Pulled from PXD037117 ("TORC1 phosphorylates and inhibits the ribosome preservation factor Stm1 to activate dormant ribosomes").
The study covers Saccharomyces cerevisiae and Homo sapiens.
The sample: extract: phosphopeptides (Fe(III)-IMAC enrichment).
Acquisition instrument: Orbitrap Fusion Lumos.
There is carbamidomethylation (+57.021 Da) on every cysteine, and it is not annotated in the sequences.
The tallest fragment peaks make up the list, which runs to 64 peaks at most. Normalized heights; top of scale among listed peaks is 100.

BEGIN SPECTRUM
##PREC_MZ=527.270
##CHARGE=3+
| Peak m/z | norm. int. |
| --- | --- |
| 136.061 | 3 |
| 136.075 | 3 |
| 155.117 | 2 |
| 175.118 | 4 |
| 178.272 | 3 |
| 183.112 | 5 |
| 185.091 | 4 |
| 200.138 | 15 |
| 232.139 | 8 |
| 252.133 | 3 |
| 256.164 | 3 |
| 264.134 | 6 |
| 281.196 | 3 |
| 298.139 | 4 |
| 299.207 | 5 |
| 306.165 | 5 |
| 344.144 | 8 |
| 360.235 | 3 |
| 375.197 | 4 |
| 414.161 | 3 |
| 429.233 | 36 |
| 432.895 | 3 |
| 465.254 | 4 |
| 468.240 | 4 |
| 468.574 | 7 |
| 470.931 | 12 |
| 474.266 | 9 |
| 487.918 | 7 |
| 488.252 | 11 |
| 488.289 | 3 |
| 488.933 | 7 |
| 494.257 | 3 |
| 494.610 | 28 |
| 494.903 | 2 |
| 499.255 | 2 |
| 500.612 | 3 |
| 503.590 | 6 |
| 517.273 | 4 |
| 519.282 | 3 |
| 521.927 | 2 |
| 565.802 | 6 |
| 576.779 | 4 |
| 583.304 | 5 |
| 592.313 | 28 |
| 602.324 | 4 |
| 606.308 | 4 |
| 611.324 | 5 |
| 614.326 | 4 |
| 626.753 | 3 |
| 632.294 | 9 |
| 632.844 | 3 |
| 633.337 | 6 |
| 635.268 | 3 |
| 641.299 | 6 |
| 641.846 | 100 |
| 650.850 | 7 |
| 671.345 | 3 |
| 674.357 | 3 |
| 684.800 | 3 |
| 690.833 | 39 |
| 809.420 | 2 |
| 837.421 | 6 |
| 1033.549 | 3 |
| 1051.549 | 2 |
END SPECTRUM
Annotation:
y1 +R: 175.118
y2 +G: 232.139
y4 +LE: 474.266
y5 +Q: 602.324
y9++: 576.779
y10++ +E: 641.299
y11++ +V: 690.833
y12+++ +K: 503.590
b2 +AK: 200.138
b3 +V: 299.207
y6-H3PO4: 671.345
y10-H3PO4++: 592.313
y10-H2O++: 632.294
y11-H3PO4++: 641.846
b2-NH3: 183.112
b3-H2O: 281.196
precursor-H3PO4+++: 494.610
VENR internal: 499.255
Shortlist:
1) AKVENRLS(ph)QLEGR 0.99
Modifications: phosphorylation on S8 | Chemical formula: C62H111N22O24P | Theoretical neutral mass: 1578.7879 Da | Share of listed intensity explained: 55% | Bond coverage: 8 of 12 | Precursor neutral mass: 1578.788 Da